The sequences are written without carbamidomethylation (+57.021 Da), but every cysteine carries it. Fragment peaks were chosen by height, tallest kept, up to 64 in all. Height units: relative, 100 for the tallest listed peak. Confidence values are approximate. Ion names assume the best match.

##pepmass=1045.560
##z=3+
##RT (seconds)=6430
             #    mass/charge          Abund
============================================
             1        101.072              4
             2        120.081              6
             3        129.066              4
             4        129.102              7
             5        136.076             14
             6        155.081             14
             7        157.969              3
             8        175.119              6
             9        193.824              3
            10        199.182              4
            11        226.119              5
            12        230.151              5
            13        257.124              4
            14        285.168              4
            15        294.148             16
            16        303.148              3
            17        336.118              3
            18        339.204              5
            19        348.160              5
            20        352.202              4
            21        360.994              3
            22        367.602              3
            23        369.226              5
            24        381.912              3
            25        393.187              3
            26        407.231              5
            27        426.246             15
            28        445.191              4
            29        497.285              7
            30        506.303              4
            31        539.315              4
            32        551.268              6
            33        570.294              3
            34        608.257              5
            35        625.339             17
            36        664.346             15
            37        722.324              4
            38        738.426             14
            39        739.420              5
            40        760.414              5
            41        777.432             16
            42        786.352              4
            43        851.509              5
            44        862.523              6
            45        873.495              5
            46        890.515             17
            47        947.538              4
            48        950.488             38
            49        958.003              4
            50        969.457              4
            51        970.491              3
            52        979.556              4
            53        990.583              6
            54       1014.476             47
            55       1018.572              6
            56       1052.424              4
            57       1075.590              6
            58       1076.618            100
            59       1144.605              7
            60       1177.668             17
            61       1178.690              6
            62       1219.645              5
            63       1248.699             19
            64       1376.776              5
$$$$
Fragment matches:
175.119 → y1 +R
369.226 → y3 +PP
426.246 → y4 +G
497.285 → y5 +A
625.339 → y6 +Q
738.426 → y7 +L
851.509 → y8 +L
979.556 → y10 +GA
1076.618 → y11 +P
1177.668 → y12 +T
1248.699 → y13 +A
1376.776 → y14 +Q
958.003 → y20(2+)
285.168 → b2 +QR
551.268 → b4 +HE
664.346 → b5 +L
777.432 → b6 +L
890.515 → b7 +L
947.538 → b8 +G
1018.572 → b9 +A
1075.590 → b10 +G
1219.645 → b12 +SG
352.202 → y3-17
760.414 → b6-17
873.495 → b7-17
1144.605 → b11-18
970.491 → b20-17(2+)
101.072 → a1
862.523 → a7
990.583 → a9
129.066 → internal GA
155.081 → internal GP
226.119 → internal PGA
257.124 → internal QQ
339.204 → internal PGAL
Peptide: QRHELLLGAGSGPGAGQQQATPGALLQAGPPR with an M+1 precursor (90%)
Chemical formula: C134H221N45O42
Theoretical neutral mass: 3132.6541 Da
Matched intensity: 63%
Bond coverage: 21 of 31
Protein's organism: Homo sapiens
Neutral mass: 3133.658 Da (M+1 peak)

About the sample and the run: Sampled organism(s): Homo sapiens. Recorded for this sample: material: primary fibroblasts; treatment: untreated control; extract: nuclear protein fraction; method: LC-MS/MS Q Exactive, data-dependent, label-free. The peptides come from proteins digested with trypsin. Fragmentation technique: HCD.